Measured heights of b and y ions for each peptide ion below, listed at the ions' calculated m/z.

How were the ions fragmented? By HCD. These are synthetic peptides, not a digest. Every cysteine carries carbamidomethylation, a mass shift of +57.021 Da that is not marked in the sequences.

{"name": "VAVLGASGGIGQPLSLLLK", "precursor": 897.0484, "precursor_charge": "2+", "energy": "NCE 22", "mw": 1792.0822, "m_z": [147.113, 171.113, 260.197, 270.181, 373.281, 383.265, 440.287, 486.365, 511.324, 573.397, 598.356, 655.377, 677.409, 705.919, 712.399, 762.461, 783.534, 811.996, 825.483, 882.504, 911.592, 968.614, 1010.563, 1081.698, 1138.719, 1195.741, 1220.700, 1282.773, 1307.732, 1353.810, 1410.832, 1420.816, 1523.916, 1533.900, 1646.984], "I": [12, 12, 27, 63, 27, 27, 18, 14, 47, 22, 27, 20, 2, 12, 29, 61, 82, 24, 59, 16, 20, 100, 33, 16, 27, 51, 6, 53, 4, 18, 43, 4, 6, 6, 2], "assignment": ["y1", "b2", "y2", "b3", "y3", "b4", "b5", "y4", "b6", "y5", "b7", "b8", "y14++", "y15++", "b9", "y16++", "y7", "y17++", "b10", "b11", "y8", "y9", "b12", "y10", "y11", "y12", "b14", "y13", "b15", "y14", "y15", "b16", "y16", "b17", "b18"]}

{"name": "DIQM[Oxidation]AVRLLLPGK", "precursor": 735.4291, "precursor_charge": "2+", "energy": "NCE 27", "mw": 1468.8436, "m_z": [147.113, 301.187, 414.271, 472.255, 621.374, 1056.587, 1169.671], "I": [4, 100, 12, 4, 8, 12, 75], "assignment": ["y1", "y3", "y4", "b8++", "y11++", "b9", "b10"]}

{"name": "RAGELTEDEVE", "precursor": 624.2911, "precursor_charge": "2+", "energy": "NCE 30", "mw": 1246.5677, "m_z": [148.060, 247.129, 314.674, 379.196, 414.210, 436.709, 501.230, 527.294, 628.341, 757.384, 872.411, 1001.453, 1100.522], "I": [38, 24, 2, 2, 6, 6, 7, 13, 15, 18, 31, 100, 23], "assignment": ["y1", "y2", "b6++", "b7++", "b4", "b8++", "b9++", "b5", "b6", "b7", "b8", "b9", "b10"]}

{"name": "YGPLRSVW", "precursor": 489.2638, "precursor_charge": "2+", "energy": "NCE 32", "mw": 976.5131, "m_z": [205.097, 221.092, 304.166, 379.221, 407.732, 547.299, 587.330, 660.383, 674.362, 757.436, 773.430, 814.457], "I": [42, 15, 2, 68, 3, 18, 6, 29, 12, 61, 28, 100], "assignment": ["y1", "b2", "y2", "y6++", "y7++", "y4", "b5", "y5", "b6", "y6", "b7", "y7"]}

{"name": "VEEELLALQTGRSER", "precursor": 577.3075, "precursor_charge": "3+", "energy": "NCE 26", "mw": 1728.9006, "m_z": [175.119, 229.118, 358.161, 417.215, 473.757, 487.203, 509.275, 565.817, 600.288, 622.359, 686.881, 751.402, 815.923], "I": [4, 28, 5, 2, 9, 4, 26, 30, 2, 22, 24, 100, 30], "assignment": ["y1", "b2", "b3", "y7++", "y8++", "b4", "y9++", "y10++", "b5", "y11++", "y12++", "y13++", "y14++"]}

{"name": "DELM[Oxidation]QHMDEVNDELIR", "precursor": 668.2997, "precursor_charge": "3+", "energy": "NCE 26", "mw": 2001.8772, "m_z": [175.119, 245.077, 288.203, 358.161, 380.203, 401.287, 451.181, 508.694, 530.330, 573.216, 645.357, 685.822, 749.851, 759.400, 823.369, 858.468, 879.911, 901.354, 987.511, 1102.537, 1145.424, 1244.492], "I": [21, 67, 10, 19, 10, 12, 8, 12, 25, 31, 47, 18, 11, 100, 67, 21, 99, 6, 9, 18, 39, 6], "assignment": ["y1", "b2", "y2", "b3", "y6++", "y3", "b7++", "b8++", "y4", "b9++", "y5", "y11++", "y12++", "y6", "y13++", "y7", "y14++", "b7", "y8", "y9", "b9", "b10"]}

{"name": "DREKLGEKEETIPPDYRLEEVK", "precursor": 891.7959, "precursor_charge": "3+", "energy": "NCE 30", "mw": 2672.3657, "m_z": [147.113, 246.181, 468.761, 478.762, 529.273, 543.283, 574.801, 607.804, 623.327, 642.357, 658.328, 714.870, 763.396, 828.421, 859.436, 869.436, 936.515, 1051.542, 1148.595, 1214.601, 1245.647, 1315.649, 1428.733], "I": [12, 9, 8, 8, 6, 5, 7, 20, 81, 6, 35, 100, 7, 11, 6, 7, 21, 5, 13, 10, 68, 3, 8], "assignment": ["y1", "y2", "y7++", "b8++", "b4", "b9++", "y9++", "b10++", "y10++", "b5", "b11++", "b12++", "b13++", "b7", "y14++", "b15++", "y7", "y8", "y9", "b10", "y10", "b11", "b12"]}

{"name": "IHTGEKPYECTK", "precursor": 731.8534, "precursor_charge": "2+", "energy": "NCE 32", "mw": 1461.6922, "m_z": [147.113, 248.160, 251.150, 352.198, 408.191, 537.234, 538.262, 606.782, 608.277, 658.801, 675.311, 700.297, 797.350, 925.445, 1054.487, 1055.516, 1111.509, 1212.557, 1215.546, 1316.594], "I": [7, 11, 100, 19, 15, 7, 8, 17, 3, 2, 59, 2, 59, 16, 4, 5, 35, 75, 2, 2], "assignment": ["y1", "y2", "b2", "b3", "y3", "y4", "b5", "y10++", "b10++", "b11++", "y11++", "y5", "y6", "y7", "y8", "b9", "y9", "y10", "b10", "b11"]}

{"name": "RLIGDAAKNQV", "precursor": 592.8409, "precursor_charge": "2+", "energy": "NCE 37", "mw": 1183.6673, "m_z": [118.086, 246.145, 270.192, 360.188, 383.277, 413.251, 440.298, 470.272, 488.283, 534.301, 555.325, 626.362, 630.357, 697.399, 825.494, 939.537], "I": [2, 6, 3, 5, 6, 3, 4, 34, 5, 7, 75, 37, 1, 100, 63, 18], "assignment": ["y1", "y2", "b2", "y3", "b3", "b8++", "b4", "b9++", "y4", "b10++", "b5", "b6", "y6", "b7", "b8", "b9"]}